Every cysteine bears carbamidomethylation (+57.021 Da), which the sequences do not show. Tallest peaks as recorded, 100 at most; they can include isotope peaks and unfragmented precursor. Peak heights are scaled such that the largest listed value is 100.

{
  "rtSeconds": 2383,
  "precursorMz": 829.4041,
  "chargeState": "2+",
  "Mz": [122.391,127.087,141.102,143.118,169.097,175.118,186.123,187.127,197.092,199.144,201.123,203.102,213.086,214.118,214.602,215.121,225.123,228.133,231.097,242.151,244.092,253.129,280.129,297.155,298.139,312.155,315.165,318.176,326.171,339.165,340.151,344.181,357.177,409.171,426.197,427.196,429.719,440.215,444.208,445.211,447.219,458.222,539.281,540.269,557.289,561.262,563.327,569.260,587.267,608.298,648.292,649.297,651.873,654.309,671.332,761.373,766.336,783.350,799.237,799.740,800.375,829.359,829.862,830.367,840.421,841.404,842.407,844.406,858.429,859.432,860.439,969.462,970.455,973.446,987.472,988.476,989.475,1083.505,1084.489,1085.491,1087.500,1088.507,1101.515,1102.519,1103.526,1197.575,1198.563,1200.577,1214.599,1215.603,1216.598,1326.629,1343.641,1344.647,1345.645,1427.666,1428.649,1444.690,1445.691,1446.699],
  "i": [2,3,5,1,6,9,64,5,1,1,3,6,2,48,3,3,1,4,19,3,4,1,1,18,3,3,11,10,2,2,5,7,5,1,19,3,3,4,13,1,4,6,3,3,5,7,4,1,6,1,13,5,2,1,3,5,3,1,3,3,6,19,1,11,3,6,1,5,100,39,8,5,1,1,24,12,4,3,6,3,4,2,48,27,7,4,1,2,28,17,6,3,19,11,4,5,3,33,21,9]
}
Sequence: NVTELNEPLSNEE[Methyl]R - 0.85; or another sequence or form - 0.15
Modifications: methylation on E13 | Error: -1.1 ppm | Share of listed intensity explained: 87% | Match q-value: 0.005 | Precursor neutral mass: 1656.794 Da
Labelled peaks:
m/z 175.12: y1
m/z 186.12: a2
m/z 187.13: a2 iso1
m/z 197.09: b2-NH3
m/z 201.12: int(VT)
m/z 203.10: int(TE-CO)
m/z 213.09: int(TE-H2O)
m/z 214.12: b2
m/z 215.12: b2 iso1
m/z 228.13: int(LN)
m/z 231.10: int(TE)
m/z 244.09: int(NE)
m/z 297.16: b3-H2O
m/z 298.14: b3-NH3
m/z 315.17: b3
m/z 318.18: y2
m/z 326.17: int(TEL-H2O)
m/z 339.17: int(ELN-H2O)
m/z 344.18: int(TEL)
m/z 357.18: int(ELN)
m/z 426.20: b4-H2O
m/z 427.20: b4-H2O iso1
m/z 429.72: y7(2+)
m/z 444.21: b4
m/z 445.21: b4 iso1
m/z 447.22: y3
m/z 458.22: int(TELN)
m/z 539.28: b5-H2O
m/z 540.27: b5-NH3
m/z 557.29: b5
m/z 561.26: y4
m/z 648.29: y5
m/z 649.30: y5 iso1
m/z 654.31: b6-NH3
m/z 671.33: b6
m/z 761.37: y6
m/z 783.35: b7-NH3
m/z 800.38: b7
m/z 840.42: y7-H2O
m/z 841.40: y7-NH3
m/z 842.41: y7-NH3 iso1
m/z 858.43: y7
m/z 859.43: y7 iso1
m/z 860.44: y7 iso2
m/z 969.46: y8-H2O
m/z 987.47: y8
m/z 988.48: y8 iso1
m/z 989.48: y8 iso2
m/z 1083.51: y9-H2O
m/z 1084.49: y9-NH3
m/z 1085.49: y9-NH3 iso1
m/z 1101.52: y9
m/z 1102.52: y9 iso1
m/z 1103.53: y9 iso2
m/z 1197.58: y10-NH3
m/z 1214.60: y10
m/z 1215.60: y10 iso1
m/z 1216.60: y10 iso2
m/z 1343.64: y11
m/z 1344.65: y11 iso1
m/z 1345.65: y11 iso2
m/z 1427.67: y12-NH3
m/z 1444.69: y12
m/z 1445.69: y12 iso1
m/z 1446.70: y12 iso2

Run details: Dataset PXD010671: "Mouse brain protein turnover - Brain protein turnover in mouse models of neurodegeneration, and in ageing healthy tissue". The biological source of the sample is Mus musculus. Experimental condition: medium: heavy lysine (13C6-lysine) diet. The protease used was trypsin. Instrument and fragmentation method: Q Exactive, HCD.